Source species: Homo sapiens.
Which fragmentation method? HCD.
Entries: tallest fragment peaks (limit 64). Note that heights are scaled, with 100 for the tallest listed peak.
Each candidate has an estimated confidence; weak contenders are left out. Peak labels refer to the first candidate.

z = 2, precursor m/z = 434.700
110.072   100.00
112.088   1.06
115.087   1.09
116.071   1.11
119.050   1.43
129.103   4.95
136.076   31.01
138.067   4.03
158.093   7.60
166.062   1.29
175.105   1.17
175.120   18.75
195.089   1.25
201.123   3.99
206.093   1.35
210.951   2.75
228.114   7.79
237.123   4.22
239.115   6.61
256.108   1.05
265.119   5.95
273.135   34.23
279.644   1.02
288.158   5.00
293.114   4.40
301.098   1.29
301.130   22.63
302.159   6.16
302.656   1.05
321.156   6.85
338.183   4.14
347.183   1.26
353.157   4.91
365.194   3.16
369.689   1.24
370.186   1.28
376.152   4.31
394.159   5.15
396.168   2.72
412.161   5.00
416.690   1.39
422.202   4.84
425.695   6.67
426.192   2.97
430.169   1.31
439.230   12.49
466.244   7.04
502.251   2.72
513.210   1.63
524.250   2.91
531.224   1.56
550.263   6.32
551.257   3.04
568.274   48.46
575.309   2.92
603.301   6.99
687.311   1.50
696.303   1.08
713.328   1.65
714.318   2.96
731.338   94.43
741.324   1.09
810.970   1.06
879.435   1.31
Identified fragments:
175.120  y1 +R
338.183  y2 +Y
439.230  y3 +T
568.274  y4 +E
731.338  y5 +Y
301.130  b2 +HY
430.169  b3 +E
531.224  b4 +T
158.093  y1-NH3
321.156  y2-NH3
422.202  y3-NH3
550.263  y4-H2O
713.328  y5-H2O
714.318  y5-NH3
412.161  b3-H2O
513.210  b4-H2O
273.135  a2
425.695  prec-H2O++
426.192  prec-NH3++
237.123  internal TY-CO
265.119  internal TY
293.114  internal YE
376.152  internal YET-H2O
394.159  internal YET
110.072  immonium H
112.088  immonium R-NH3
136.076  immonium Y
Possible peptides:
  HYETYR - 0.90
Modifications: none
Elemental formula: C39H53N11O12
Intensity explained: 81%
Protein match: Neuronal-specific septin-3 (SEPTIN3, Q9UH03)
Taxon: Homo sapiens
Neutral mass: 867.385 Da
Order not shown by the fragments: none